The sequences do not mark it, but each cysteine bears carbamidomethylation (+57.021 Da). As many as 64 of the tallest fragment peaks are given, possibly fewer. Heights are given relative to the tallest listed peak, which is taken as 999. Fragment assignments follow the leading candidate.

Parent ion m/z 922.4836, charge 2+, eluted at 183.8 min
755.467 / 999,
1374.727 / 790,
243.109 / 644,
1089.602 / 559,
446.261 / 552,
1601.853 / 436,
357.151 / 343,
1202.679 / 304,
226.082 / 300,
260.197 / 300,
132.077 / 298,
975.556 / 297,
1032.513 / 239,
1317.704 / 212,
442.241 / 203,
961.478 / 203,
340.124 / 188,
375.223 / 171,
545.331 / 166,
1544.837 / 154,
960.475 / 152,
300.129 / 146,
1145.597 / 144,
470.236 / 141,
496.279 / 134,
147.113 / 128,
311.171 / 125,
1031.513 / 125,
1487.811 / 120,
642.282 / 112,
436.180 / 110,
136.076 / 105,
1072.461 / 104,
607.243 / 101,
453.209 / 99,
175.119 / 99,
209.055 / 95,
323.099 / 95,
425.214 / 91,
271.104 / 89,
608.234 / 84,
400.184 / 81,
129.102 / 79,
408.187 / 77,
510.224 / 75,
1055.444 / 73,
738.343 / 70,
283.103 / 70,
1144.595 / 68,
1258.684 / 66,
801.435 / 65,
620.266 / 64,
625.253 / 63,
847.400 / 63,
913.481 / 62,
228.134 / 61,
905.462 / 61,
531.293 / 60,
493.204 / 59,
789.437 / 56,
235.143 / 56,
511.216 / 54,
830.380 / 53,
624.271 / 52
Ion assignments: no assignments
Potential peptides: none found

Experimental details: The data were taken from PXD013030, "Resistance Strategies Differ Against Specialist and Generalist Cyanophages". Conditions of this sample: organism: Synechococcus; treatment: cyanophage infection. Proteins were digested with trypsin. Acquisition details: instrument Q Exactive, fragmentation HCD.